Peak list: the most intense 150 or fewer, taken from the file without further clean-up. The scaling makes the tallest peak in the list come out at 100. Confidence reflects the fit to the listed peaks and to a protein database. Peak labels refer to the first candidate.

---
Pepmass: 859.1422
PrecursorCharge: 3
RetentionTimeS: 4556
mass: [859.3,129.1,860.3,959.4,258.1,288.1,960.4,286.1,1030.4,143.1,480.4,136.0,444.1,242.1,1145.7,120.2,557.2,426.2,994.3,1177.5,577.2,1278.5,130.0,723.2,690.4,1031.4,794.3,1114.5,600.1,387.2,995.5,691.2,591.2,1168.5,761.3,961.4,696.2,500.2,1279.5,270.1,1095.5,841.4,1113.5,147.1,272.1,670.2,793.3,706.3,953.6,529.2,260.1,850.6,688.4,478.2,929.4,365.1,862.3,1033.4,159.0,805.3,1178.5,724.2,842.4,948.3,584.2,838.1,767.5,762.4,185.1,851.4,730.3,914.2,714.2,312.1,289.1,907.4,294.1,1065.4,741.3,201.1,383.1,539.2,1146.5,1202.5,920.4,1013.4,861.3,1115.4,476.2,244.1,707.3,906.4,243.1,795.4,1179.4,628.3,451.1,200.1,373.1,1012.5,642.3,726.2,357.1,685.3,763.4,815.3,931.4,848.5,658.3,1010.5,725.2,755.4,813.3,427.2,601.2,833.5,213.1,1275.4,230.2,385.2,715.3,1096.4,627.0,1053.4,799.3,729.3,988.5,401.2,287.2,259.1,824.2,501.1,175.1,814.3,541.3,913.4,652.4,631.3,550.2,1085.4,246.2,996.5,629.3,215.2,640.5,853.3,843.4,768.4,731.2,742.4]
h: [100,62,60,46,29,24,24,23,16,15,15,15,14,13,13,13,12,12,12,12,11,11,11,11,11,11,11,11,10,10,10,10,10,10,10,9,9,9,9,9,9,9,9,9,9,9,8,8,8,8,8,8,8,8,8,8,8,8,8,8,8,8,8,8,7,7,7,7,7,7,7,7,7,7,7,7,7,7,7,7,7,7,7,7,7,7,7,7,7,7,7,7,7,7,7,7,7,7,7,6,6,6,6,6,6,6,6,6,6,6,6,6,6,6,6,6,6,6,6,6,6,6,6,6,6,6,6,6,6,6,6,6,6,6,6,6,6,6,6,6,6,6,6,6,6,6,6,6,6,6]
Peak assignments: 129.1 -> a1 or y1-H2O, 147.1 -> y1, 246.2 -> y2, 258.1 -> a2, 286.1 -> b2, 387.2 -> b3, 444.1 -> b4, 476.2 -> y4, 557.2 -> b5, 577.2 -> y5, 670.2 -> b6, 690.4 -> y6, 761.3 -> y7, 862.3 -> y8, 953.6 -> y18^2, 959.4 -> y9, 960.4 -> y9 isotope, 1030.4 -> y10, 1031.4 -> y10 isotope, 1145.7 -> y22^2, 1177.5 -> y11, 1178.5 -> y11 isotope, 1278.5 -> y12, 1279.5 -> y12 isotope
Rank 1: [+57.0215]-VETGILKPGM[+15.9949]VVTFAPTAITTEVK (low) / VE[+57.0215]TGILKPGM[+15.9949]VVTFAPTAITTEVK (very low)
Positional isomers that this scan does not fully resolve.
Observed mass: 2574.405 Da

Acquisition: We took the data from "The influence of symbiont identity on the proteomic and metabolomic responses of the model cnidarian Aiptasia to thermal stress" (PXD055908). Species of origin: Exaiptasia diaphana. The sample: material: host tissue fraction (symbionts removed). Enzyme used for proteolysis: trypsin. The instrument in this experiment was Orbitrap Fusion Lumos; ions were fragmented by HCD. Fragment masses are of low resolution, good to about 0.5 m/z.